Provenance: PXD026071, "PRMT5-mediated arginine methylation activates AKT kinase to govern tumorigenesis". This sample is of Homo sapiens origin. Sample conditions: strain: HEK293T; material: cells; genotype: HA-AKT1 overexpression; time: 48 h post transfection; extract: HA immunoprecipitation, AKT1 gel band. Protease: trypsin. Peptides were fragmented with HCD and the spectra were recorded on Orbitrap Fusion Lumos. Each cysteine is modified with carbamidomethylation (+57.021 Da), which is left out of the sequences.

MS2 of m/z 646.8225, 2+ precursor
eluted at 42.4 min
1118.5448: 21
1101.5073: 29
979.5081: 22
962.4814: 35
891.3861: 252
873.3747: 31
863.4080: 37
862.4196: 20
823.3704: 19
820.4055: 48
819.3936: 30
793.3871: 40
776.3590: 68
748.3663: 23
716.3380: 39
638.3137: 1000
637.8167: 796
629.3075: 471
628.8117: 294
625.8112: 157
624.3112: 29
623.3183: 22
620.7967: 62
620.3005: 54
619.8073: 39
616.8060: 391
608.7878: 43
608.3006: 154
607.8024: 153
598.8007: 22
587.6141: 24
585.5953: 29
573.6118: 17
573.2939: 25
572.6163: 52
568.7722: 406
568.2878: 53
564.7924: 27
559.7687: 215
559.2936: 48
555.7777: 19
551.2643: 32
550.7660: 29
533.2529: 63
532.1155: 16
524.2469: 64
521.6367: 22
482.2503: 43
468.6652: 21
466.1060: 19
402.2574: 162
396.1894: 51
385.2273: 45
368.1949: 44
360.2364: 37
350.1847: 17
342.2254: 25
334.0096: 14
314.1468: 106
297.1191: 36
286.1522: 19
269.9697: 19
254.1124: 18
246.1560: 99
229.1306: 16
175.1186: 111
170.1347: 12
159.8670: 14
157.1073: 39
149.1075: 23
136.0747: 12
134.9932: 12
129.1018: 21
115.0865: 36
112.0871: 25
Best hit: (fo)-ERVFSEDRAR
Confidence: 0.75
Next best: another sequence or form (prob. 0.25)
Labelled peaks: 112.0871: imm(R-NH3), 157.1073: y1-H2O, 175.1186: y1, 229.1306: y2-NH3, 246.1560: y2, 286.1522: a2, 297.1191: b2-NH3, 314.1468: b2, 385.2273: y3-NH3, 396.1894: b3-NH3, 402.2574: y3, 524.2469: b8 2+, 550.7660: b9-H2O 2+, 551.2643: b9-H2O 2+ isotope, 559.2936: y9-H2O 2+, 559.7687: b9 2+, 629.3075: b5-H2O, 637.8167: p-H2O 2+, 638.3137: p-NH3 2+, 716.3380: y6-NH3, 748.3663: a6, 776.3590: b6, 862.4196: y7-H2O, 863.4080: y7-NH3, 873.3747: b7-H2O, 891.3861: b7, 962.4814: y8-NH3, 979.5081: y8, 1101.5073: b9-NH3